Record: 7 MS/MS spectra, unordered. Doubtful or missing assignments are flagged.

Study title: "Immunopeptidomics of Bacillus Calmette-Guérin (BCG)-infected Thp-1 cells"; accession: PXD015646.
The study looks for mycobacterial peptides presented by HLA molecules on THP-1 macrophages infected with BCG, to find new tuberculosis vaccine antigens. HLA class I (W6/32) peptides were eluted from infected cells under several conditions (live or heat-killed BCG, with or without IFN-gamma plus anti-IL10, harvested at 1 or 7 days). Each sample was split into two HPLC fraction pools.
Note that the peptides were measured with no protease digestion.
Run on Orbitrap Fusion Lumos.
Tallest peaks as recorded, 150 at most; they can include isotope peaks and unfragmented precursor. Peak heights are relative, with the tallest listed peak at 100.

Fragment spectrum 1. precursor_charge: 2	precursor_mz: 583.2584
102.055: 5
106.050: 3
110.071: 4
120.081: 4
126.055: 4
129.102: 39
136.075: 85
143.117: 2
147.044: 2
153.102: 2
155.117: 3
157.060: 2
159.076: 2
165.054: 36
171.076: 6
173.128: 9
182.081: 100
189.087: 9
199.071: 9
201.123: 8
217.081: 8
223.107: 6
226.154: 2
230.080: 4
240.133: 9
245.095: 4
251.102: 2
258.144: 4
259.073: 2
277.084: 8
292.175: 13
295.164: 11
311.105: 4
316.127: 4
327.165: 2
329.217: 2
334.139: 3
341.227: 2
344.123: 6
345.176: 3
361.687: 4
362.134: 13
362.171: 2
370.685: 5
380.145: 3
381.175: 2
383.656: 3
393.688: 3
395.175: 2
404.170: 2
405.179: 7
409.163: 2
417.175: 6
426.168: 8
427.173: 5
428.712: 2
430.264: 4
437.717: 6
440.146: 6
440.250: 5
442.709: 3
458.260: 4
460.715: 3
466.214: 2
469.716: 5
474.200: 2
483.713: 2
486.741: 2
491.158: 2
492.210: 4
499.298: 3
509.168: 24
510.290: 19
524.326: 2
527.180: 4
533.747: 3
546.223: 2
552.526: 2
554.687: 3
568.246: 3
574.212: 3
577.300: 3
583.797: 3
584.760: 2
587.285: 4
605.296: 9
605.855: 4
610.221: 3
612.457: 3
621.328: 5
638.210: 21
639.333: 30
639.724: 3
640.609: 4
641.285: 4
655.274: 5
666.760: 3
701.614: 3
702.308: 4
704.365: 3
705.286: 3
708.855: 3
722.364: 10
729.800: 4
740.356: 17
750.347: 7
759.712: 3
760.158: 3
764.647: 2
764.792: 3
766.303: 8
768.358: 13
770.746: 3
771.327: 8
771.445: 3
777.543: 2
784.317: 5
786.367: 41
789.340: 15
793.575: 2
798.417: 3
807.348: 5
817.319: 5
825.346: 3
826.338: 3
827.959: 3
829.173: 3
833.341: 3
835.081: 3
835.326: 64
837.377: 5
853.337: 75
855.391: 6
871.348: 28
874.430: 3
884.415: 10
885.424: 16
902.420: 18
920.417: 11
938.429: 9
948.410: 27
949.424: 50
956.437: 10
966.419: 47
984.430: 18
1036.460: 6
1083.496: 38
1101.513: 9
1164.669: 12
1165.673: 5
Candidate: ESYM(ox)EKSLY - 99%
Matched peaks: 102.055 is a(1) | 136.075 is imm(Y) | 173.128 is internal-SL-CO | 182.081 is y(1) | 189.087 is a(2) | 199.071 is b(2)-H2O | 201.123 is internal-SL | 217.081 is b(2) | 223.107 is internal-SY-CO | 240.133 is internal-EK-H2O | 251.102 is internal-SY | 258.144 is internal-EK | 259.073 is internal-M(ox)E-H2O | 277.084 is internal-M(ox)E | 295.164 is y(2) | 311.105 is internal-YM(ox) | 327.165 is internal-EKS-H2O | 329.217 is internal-KSL | 345.176 is internal-EKS | 361.687 is y(6)-CH4SO++ | 362.134 is b(3)-H2O | 380.145 is b(3) | 383.656 is b(6)-H2O++ | 393.688 is y(6)++ | 405.179 is internal-M(ox)EK | 440.146 is internal-YM(ox)E | 458.260 is internal-EKSL | 466.214 is y(7)-H2O++ | 483.713 is b(8)-H2O++ | 492.210 is internal-M(ox)EKS | 509.168 is b(4)-H2O | 510.290 is y(4) | 527.180 is b(4) | 621.328 is y(5)-H2O | 638.210 is b(5)-H2O | 639.333 is y(5) | 722.364 is y(6)-CH4SO | 766.303 is b(6)-H2O | 768.358 is y(6)-H2O | 784.317 is b(6) | 786.367 is y(6) | 807.348 is b(7)-CH4SO | 853.337 is b(7)-H2O | 871.348 is b(7) | 949.424 is y(7) | 956.437 is a(8) | 966.419 is b(8)-H2O | 984.430 is b(8) | 1036.460 is y(8)

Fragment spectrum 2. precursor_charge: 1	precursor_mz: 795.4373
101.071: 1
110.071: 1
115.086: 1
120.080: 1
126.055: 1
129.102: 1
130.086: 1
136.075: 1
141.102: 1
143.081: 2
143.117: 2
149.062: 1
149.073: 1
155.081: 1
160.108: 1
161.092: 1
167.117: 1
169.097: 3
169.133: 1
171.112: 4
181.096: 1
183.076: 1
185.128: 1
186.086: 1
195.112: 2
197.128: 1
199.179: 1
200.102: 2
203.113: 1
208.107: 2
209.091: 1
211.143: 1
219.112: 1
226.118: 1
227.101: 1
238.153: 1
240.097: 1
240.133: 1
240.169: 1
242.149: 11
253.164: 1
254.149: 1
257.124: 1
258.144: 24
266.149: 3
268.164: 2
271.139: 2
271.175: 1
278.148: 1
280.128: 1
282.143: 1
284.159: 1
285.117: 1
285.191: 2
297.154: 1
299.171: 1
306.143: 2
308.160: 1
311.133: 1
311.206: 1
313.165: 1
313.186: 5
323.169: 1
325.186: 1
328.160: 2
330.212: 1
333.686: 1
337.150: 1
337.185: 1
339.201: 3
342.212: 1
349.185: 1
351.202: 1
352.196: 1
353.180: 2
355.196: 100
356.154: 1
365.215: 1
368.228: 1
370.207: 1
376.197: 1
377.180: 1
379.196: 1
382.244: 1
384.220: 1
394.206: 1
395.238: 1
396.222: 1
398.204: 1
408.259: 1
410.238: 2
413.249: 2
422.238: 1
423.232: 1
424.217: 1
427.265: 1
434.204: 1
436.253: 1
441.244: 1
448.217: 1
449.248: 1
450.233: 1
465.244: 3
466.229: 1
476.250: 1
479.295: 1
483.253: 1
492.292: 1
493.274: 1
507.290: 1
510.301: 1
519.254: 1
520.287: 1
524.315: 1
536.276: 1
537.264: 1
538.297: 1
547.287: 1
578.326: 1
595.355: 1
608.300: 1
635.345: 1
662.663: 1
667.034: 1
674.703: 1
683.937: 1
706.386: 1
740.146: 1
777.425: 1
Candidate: GLAAQPPAA - 80%; else LGAAQPAPA - 20%
The evidence is split between these peptides.
Matched peaks for the leading candidate: 101.071 is imm(Q) | 141.102 is internal-PA-CO | 143.081 is y(2)-H2O | 143.117 is a(2) | 161.092 is y(2) | 167.117 is internal-PP-CO | 169.097 is internal-PA | 171.112 is b(2) | 185.128 is internal-LA | 195.112 is internal-PP | 200.102 is internal-AQ | 226.118 is internal-QP | 240.133 is y(3)-H2O | 242.149 is b(3) | 258.144 is y(3) | 266.149 is internal-PPA | 271.139 is internal-AAQ | 285.191 is a(4) | 297.154 is internal-AQP | 313.186 is b(4) | 323.169 is internal-QPP | 337.185 is y(4)-H2O | 355.196 is y(4) | 384.220 is internal-LAAQ | 394.206 is internal-AQPP | 413.249 is a(5) | 423.232 is b(5)-H2O | 424.217 is b(5)-NH3 | 441.244 is b(5) | 466.229 is y(5)-NH3 | 483.253 is y(5) | 510.301 is a(6) | 520.287 is b(6)-H2O | 537.264 is y(6)-NH3 | 538.297 is b(6) | 608.300 is y(7)-NH3 | 635.345 is b(7) | 706.386 is b(8) | 777.425 is prec-H2O

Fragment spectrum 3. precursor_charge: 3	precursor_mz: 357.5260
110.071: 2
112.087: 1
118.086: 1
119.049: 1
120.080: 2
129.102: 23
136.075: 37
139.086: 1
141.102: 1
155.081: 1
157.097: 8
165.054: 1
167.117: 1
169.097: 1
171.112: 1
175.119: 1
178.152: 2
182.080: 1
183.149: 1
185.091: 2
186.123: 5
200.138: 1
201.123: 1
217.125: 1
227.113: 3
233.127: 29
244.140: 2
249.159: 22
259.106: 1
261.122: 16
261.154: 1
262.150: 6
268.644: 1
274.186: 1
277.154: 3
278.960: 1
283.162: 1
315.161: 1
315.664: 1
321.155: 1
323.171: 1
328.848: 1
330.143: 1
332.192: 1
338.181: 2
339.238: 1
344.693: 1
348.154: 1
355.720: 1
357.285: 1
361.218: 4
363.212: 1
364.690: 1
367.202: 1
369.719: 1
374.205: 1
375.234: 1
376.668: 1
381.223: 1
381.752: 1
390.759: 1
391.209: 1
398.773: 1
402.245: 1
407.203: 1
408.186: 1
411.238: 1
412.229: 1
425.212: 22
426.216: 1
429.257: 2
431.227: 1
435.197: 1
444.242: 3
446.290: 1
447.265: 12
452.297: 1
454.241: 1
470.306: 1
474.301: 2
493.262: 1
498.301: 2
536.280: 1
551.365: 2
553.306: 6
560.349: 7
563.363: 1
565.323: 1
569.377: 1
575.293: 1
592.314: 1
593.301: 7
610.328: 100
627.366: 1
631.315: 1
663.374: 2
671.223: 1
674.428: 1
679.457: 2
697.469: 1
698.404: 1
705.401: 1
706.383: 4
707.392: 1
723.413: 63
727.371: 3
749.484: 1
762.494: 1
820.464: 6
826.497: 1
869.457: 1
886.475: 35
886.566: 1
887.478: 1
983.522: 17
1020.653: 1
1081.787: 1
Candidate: SPYIGKSRY - 99%
Matched peaks: 112.087 is imm(R-NH3) | 136.075 is imm(Y) | 157.097 is a(2) | 171.112 is internal-IG | 182.080 is y(1) | 185.091 is b(2) | 186.123 is internal-GK | 233.127 is internal-PY-CO | 244.140 is internal-SR | 261.122 is internal-PY | 268.644 is y(4)-NH3++ | 277.154 is y(4)++ | 321.155 is y(2)-NH3 | 330.143 is b(3)-H2O | 338.181 is y(2) | 348.154 is b(3) | 374.205 is internal-PYI | 407.203 is y(3)-H2O | 408.186 is y(3)-NH3 | 425.212 is y(3) | 426.216 is y(3) isotope | 429.257 is internal-GKSR | 431.227 is internal-PYIG | 536.280 is y(4)-NH3 | 553.306 is y(4) | 592.314 is y(5)-H2O | 593.301 is y(5)-NH3 | 610.328 is y(5) | 705.401 is y(6)-H2O | 706.383 is y(6)-NH3 | 707.392 is y(6)-NH3 isotope | 723.413 is y(6) | 886.475 is y(7) | 887.478 is y(7) isotope | 983.522 is y(8)

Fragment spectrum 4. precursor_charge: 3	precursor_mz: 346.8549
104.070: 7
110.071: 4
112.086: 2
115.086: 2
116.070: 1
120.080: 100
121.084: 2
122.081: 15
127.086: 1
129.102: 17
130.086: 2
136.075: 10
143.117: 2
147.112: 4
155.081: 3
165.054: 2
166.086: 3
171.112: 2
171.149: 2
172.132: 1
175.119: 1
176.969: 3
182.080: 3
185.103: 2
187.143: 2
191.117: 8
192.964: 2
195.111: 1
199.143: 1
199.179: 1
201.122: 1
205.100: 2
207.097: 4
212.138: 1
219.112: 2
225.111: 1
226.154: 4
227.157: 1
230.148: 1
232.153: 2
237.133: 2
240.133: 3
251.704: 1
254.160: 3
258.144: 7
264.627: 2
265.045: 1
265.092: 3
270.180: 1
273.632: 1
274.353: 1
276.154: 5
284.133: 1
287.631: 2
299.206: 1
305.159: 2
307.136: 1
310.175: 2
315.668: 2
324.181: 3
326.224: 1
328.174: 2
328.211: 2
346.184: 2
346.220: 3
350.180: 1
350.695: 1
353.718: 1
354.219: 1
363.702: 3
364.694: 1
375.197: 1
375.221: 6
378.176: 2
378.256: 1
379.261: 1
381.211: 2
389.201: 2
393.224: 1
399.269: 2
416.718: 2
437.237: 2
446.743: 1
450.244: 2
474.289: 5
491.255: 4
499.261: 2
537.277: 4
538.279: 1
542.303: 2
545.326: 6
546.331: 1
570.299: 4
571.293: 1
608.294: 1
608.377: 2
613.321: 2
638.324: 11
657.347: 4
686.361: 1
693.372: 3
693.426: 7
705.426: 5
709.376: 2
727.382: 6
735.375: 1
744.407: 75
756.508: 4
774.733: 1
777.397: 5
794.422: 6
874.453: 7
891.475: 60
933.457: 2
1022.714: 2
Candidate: FPRTSGARF - 99%
Matched peaks: 112.086 is imm(R-NH3) | 120.080 is imm(F) | 121.084 is imm(F) isotope | 166.086 is y(1) | 305.159 is y(2)-NH3 | 350.180 is b(7)-H2O++ | 389.201 is y(7)-NH3++ | 393.224 is y(3) | 437.237 is b(8)++ | 450.244 is y(4) | 499.261 is internal-PRTSG | 537.277 is y(5) | 538.279 is y(5) isotope | 570.299 is internal-PRTSGA | 571.293 is b(5)-H2O | 638.324 is y(6) | 777.397 is y(7)-NH3 | 794.422 is y(7) | 874.453 is y(8)-NH3 | 891.475 is y(8)

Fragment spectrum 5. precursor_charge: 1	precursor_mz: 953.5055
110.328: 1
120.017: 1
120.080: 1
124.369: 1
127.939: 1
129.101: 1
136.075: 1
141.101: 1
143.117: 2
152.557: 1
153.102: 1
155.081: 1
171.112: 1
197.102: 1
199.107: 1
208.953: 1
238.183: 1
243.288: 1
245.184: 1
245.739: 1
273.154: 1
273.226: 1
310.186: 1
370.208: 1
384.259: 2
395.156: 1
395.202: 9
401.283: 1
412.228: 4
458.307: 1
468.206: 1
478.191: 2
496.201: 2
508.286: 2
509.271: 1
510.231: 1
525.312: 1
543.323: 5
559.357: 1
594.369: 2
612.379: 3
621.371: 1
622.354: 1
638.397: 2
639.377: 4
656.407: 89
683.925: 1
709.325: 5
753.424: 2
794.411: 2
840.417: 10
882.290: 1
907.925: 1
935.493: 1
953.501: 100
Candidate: (pyro)-QADPTGRLL - 99%
Matched peaks: 155.081 is a(2) | 171.112 is internal-PT-CO | 199.107 is internal-PT | 245.184 is y(2) | 395.156 is b(4) | 401.283 is y(3) | 412.228 is internal-PTGR | 458.307 is y(4) | 468.206 is a(5) | 478.191 is b(5)-H2O | 496.201 is b(5) | 525.312 is internal-PTGRL | 559.357 is y(5) | 638.397 is y(6)-H2O | 639.377 is y(6)-NH3 | 656.407 is y(6) | 709.325 is b(7) | 753.424 is y(7)-H2O | 935.493 is prec-H2O | 953.501 is prec

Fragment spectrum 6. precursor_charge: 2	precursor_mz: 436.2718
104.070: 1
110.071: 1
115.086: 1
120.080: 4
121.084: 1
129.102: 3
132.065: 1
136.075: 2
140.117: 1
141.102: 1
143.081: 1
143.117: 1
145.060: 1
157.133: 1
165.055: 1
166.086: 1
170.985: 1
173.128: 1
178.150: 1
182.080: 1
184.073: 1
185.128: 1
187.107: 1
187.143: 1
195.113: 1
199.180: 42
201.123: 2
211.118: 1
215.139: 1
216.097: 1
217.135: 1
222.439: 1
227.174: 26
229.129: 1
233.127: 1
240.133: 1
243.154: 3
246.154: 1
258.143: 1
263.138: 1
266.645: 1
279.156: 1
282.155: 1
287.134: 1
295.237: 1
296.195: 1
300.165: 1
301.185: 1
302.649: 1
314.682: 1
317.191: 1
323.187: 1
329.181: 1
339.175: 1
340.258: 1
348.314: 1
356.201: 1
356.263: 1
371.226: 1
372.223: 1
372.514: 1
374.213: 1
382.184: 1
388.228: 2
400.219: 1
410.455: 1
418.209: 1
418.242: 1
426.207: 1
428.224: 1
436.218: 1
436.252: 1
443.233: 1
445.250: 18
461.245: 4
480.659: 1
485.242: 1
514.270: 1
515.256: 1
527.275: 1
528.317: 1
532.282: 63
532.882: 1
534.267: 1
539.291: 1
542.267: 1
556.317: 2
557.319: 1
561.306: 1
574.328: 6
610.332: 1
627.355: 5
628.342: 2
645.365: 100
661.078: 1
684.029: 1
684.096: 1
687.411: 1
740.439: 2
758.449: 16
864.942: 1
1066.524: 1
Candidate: LLLSGAARA - 99%
Matched peaks: 115.086 is internal-AA-CO | 143.081 is internal-AA | 145.060 is internal-SG | 173.128 is internal-LS-CO | 199.180 is a(2) | 201.123 is internal-LS | 216.097 is internal-SGA | 227.174 is b(2) | 229.129 is y(2)-NH3 | 240.133 is internal-LSG-H2O | 246.154 is y(2) | 258.143 is internal-LSG | 266.645 is y(6)++ | 287.134 is internal-SGAA | 300.165 is y(3)-NH3 | 317.191 is y(3) | 323.187 is y(7)++ | 329.181 is internal-LSGA | 340.258 is b(3) | 356.201 is internal-GAAR | 371.226 is internal-LLSG | 388.228 is y(4) | 428.224 is y(5)-NH3 | 445.250 is y(5) | 514.270 is y(6)-H2O | 515.256 is y(6)-NH3 | 532.282 is y(6) | 627.355 is y(7)-H2O | 628.342 is y(7)-NH3 | 645.365 is y(7) | 740.439 is y(8)-H2O | 758.449 is y(8)

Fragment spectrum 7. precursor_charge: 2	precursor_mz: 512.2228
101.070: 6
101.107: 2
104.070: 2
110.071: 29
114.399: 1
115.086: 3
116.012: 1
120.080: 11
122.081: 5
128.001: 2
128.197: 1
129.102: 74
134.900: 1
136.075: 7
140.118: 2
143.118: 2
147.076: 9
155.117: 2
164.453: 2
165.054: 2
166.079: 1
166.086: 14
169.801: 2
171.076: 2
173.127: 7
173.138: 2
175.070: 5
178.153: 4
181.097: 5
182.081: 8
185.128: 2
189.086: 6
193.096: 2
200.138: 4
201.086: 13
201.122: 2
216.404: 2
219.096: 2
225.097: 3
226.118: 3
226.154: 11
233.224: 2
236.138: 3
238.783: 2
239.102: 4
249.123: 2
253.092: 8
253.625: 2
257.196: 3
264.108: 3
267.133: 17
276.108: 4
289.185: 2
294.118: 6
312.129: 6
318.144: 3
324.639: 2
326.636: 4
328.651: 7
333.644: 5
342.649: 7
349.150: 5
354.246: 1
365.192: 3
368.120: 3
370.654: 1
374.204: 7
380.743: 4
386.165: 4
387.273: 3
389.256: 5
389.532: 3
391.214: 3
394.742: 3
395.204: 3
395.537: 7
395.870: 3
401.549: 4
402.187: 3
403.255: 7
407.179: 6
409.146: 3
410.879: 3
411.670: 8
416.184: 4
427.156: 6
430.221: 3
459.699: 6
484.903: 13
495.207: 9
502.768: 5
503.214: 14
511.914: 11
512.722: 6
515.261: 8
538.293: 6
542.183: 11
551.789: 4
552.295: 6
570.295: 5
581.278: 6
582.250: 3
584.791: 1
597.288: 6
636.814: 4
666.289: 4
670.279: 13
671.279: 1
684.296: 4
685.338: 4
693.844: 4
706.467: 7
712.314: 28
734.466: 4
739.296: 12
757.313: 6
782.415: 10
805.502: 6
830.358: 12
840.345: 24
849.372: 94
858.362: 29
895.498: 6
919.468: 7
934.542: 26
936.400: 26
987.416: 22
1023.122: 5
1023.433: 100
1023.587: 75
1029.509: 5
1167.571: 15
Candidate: SSHDDKSTF - 99%
Matched peaks: 101.107 is imm(K) | 110.071 is imm(H) | 120.080 is imm(F) | 147.076 is a(2) | 166.086 is y(1) | 175.070 is b(2) | 249.123 is y(2)-H2O | 267.133 is y(2) | 294.118 is b(3)-H2O | 312.129 is b(3) | 326.636 is b(6)-H2O++ | 368.120 is internal-HDD | 409.146 is b(4)-H2O | 416.184 is y(7)-H2O++ | 427.156 is b(4) | 459.699 is y(8)-H2O++ | 503.214 is prec-H2O++ | 542.183 is b(5) | 597.288 is y(5) | 670.279 is b(6) | 671.279 is b(6) isotope | 712.314 is y(6) | 739.296 is b(7)-H2O | 757.313 is b(7) | 830.358 is a(8) | 840.345 is b(8)-H2O | 849.372 is y(7) | 858.362 is b(8) | 936.400 is y(8) | 1023.433 is prec